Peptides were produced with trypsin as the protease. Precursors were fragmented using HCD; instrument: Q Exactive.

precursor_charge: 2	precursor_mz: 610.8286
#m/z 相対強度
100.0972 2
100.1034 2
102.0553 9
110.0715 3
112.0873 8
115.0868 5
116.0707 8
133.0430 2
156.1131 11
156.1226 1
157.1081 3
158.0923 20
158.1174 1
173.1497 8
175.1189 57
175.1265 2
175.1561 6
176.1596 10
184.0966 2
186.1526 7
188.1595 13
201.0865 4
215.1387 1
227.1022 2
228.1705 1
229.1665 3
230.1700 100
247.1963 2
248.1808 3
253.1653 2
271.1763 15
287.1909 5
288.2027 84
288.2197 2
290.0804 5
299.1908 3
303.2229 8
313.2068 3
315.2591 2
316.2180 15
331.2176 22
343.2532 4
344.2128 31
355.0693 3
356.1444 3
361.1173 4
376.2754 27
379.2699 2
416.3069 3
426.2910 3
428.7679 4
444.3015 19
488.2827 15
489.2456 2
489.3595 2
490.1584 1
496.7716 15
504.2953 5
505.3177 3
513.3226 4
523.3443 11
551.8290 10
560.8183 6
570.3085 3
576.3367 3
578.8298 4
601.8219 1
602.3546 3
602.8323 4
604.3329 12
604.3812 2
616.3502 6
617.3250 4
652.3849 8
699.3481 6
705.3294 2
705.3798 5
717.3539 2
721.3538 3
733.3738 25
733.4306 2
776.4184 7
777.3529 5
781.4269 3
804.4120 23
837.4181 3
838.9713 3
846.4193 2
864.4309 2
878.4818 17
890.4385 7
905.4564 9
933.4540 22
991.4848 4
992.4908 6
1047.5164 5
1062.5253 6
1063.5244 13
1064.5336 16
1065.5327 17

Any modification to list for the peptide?
Yes (a TMT 6/10/11-plex tag on the N-terminus and carbamidomethylation on C3).

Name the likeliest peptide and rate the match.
{"(tmt)-TIC(cam)EAELR": "firm"}

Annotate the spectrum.
102.06 [Imm-E] | 112.09 [Imm-R-NH3] | 133.04 [Imm-C(cam)] | 157.11 [y1-H2O+] | 158.09 [y1-NH3+] | 175.12 [y1+] | 230.17 [tag ion] | 271.18 [y2-NH3+] | 288.20 [y2+] | 303.22 [a1+] | 331.22 [b1+] | 361.12 [int. C(cam)EA] | 416.31 [a2+] | 426.29 [b2-H2O+] | 444.30 [b2+] | 488.28 [y4+] | 490.16 [int. C(cam)EAE] | 576.34 [a3+] | 601.82 [precursor-H2O++] | 604.33 [b3+] | 617.33 [y5+] | 705.38 [a4+] | 733.37 [b4+] | 776.42 [a5+] | 777.35 [y6+] | 804.41 [b5+] | 890.44 [y7+] | 905.46 [a6+] | 933.45 [b6+]

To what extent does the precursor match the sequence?
A theoretical m/z of 610.8290 puts the error at -0.6 ppm.

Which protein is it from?
Titin (Ttn, A2ASS6), residues 27720 to 27727.

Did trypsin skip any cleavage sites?
Missed cleavages: none.

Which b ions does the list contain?
b1, b2, b3, b4, b5 and b6.